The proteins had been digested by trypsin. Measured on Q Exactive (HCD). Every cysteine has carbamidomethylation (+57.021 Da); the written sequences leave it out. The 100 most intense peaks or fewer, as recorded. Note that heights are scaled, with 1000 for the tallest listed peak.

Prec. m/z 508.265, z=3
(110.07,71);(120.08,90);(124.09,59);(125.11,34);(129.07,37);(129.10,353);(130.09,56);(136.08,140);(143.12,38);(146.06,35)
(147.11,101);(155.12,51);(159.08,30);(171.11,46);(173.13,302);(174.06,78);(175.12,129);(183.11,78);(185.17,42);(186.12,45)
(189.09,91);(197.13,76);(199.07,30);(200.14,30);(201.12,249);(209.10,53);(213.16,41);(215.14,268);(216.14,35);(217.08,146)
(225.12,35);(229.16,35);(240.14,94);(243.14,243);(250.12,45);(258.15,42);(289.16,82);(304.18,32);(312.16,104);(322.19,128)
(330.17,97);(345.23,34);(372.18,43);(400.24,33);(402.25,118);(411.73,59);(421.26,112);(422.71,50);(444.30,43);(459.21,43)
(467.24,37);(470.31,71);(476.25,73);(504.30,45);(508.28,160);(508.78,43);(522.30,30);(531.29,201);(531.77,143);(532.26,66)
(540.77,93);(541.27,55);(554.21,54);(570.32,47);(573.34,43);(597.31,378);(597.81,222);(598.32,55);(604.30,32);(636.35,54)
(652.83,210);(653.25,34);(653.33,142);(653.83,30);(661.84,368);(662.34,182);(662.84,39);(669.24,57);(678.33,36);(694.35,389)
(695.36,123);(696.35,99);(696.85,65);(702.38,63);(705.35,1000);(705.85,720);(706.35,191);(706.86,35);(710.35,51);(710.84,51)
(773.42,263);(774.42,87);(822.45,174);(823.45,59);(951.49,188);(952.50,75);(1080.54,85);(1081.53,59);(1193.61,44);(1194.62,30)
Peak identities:
y1 +R: 175.12
y2 +N: 289.16
y3 +I: 402.25
y4 +E: 531.29
y5 +Y: 694.35
y6 +K: 822.45
y6²⁺: 411.73
y7 +E: 951.49
y7²⁺: 476.25
y8 +E: 1080.54
y8²⁺: 540.77
y9 +L: 1193.61
y9²⁺: 597.31
y10²⁺ +E: 661.84
y11²⁺ +S: 705.35
b2 +LS: 201.12
b3 +E: 330.17
y7-H2O²⁺: 467.24
y8-H2O²⁺: 531.77
y10-H2O²⁺: 652.83
y11-H2O²⁺: 696.35
b2-H2O: 183.11
b3-H2O: 312.16
a2: 173.13
int(SE-CO): 189.09
int(SE-H2O): 199.07
int(EL-CO): 215.14
int(SE): 217.08
int(EL-H2O): 225.12
int(EK-H2O): 240.14
int(EL): 243.14
int(EK): 258.15
int(ELE): 372.18
int(SELE): 459.21
Imm-Y: 136.08
int(EL-CO)+i: 216.14
y8-H2O²⁺+i: 532.26
y8²⁺+i: 541.27
y9²⁺+i: 597.81
y9²⁺+2i: 598.32
y10-H2O²⁺+i: 653.33
y10-H2O²⁺+2i: 653.83
y10²⁺+i: 662.34
y10²⁺+2i: 662.84
y5+i: 695.36
y11-H2O²⁺+i: 696.85
y11²⁺+i: 705.85
y11²⁺+2i: 706.35
y11²⁺+3i: 706.86
y6+i: 823.45
y7+i: 952.50
y9+i: 1194.62
Assignment: LSELEEKYEINR 99%
Modifications: none | Explained intensity: 72% | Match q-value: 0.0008